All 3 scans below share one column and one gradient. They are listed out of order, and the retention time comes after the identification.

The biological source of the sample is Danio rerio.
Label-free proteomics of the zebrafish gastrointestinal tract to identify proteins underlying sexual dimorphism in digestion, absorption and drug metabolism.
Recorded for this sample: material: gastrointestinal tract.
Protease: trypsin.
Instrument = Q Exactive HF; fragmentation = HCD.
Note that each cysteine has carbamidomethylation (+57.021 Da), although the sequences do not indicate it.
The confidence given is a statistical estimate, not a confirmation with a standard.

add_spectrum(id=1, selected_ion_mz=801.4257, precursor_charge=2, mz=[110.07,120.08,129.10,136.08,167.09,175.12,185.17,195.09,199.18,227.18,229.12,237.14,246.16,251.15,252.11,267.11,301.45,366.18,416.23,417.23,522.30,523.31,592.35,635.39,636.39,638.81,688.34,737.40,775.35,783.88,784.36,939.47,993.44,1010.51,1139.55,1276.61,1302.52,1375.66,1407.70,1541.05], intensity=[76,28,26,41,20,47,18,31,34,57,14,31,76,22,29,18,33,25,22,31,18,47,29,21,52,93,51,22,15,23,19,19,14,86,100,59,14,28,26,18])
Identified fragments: 1139.55 y9 | 638.81 y10^2 | 1010.51 y8 | 110.07 imm(H) | 1276.61 y10 | 227.18 b2 | 688.34 y11^2 | 175.12 y1 | 199.18 a2 | 237.14 int VH | 592.35 b5 | 120.08 imm(F) | 1375.66 y11 | 366.18 int VHE | 737.40 y6 | 939.47 y7 | 267.11 int HE
Candidates:
1. IIVHEAW[Oxidation]NSFTIR: high, 90%
Retention time: 58.8 min

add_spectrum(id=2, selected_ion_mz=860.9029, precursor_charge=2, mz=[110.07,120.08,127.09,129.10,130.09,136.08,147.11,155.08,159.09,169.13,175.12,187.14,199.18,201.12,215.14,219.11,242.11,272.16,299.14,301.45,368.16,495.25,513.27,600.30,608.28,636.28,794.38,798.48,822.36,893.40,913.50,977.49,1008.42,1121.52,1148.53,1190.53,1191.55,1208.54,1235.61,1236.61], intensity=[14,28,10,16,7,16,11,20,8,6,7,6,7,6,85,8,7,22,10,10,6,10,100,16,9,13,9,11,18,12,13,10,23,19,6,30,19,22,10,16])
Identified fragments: 513.27 y6 | 215.14 y2 | 1190.53 b10-H2O | 120.08 imm(F) | 1008.42 b8 | 272.16 y3 | 1208.54 b10 | 155.08 int PG | 1121.52 b9 | 822.36 b6 | 136.08 imm(Y) | 600.30 y7 | 110.07 imm(H) | 636.28 b5 | 893.40 b7 | 495.25 y6-H2O | 299.14 int PGSG | 127.09 int PG-CO | 159.09 imm(W) | 242.11 int SPG | 201.12 int LS
Candidates:
1. TYFSHWADLSPGSGPV: very high, 99%
Retention time: 71.1 min

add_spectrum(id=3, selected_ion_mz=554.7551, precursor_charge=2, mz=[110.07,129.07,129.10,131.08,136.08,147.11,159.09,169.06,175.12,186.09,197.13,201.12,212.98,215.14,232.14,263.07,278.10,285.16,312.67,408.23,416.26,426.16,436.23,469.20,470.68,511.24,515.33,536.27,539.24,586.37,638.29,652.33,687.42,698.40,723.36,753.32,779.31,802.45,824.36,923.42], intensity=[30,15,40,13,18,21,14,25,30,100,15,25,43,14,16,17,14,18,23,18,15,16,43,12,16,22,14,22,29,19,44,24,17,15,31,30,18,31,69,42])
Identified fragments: 186.09 b2 | 824.36 y7 | 638.29 y5 | 436.23 y3 | 923.42 y8 | 175.12 y1 | 753.32 y6 | 169.06 b2-NH3 | 285.16 b3
Candidates:
1. GQVADSN[Deamidated]FNR: high, 95%
Retention time: 13.6 min